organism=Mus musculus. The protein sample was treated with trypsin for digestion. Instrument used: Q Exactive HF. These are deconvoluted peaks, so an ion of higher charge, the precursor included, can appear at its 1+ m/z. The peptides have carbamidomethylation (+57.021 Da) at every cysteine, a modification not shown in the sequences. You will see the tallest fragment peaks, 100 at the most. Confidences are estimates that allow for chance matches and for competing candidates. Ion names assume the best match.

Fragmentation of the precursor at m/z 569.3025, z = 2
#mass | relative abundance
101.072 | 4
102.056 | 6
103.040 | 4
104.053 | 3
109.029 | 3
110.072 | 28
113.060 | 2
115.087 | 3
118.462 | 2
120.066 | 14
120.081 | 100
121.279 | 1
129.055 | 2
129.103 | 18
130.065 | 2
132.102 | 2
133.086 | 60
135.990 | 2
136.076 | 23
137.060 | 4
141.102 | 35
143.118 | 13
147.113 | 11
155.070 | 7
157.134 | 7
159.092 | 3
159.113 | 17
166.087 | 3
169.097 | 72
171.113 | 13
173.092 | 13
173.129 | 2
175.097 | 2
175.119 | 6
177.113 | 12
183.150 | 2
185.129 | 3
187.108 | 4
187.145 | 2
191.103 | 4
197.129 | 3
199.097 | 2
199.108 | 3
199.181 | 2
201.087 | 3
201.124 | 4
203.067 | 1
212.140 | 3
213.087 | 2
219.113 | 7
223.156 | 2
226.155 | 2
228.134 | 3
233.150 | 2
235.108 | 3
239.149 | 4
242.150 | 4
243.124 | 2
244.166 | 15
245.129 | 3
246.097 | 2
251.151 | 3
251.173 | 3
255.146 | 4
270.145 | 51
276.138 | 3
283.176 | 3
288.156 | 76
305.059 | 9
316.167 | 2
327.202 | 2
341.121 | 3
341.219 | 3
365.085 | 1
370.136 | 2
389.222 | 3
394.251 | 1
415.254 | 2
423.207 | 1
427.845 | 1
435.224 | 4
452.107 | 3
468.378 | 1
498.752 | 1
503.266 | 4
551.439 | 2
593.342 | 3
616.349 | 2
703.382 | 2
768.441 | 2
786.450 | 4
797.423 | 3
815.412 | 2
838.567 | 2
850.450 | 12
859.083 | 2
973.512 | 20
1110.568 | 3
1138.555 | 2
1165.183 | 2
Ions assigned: y1 +T = 120.07 | y2 +A = 191.10 | y3 +P = 288.16 | y4 +F = 435.22 | b2 +M(ox)K = 276.14 | b3 +L = 389.22 | b4 +N = 503.27 | b5 +I = 616.35 | b6 +S = 703.38 | b7 +F = 850.45 | y1-18 = 102.06 | y2-18 = 173.09 | y3-18 = 270.15 | b2-64 = 212.14 | b7-64 = 786.45 | internal FPA = 316.17 | internal LNI = 341.22 | Imm-M = 104.05 | Imm-F = 120.08
Sequence: M(ox)KLNISFPAT
Reliability: high, 99%
Theoretical neutral mass: 1136.5900 Da
Backbone bonds with an ion: 8 of 9
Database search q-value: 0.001
Source protein: Small ribosomal subunit protein eS6 (Rps6, P62754)
Protein's organism: Mus musculus
Neutral mass: 1136.590 Da
Termini: one end was not made by the enzyme
Order not fixed by the main ion series: M1-K2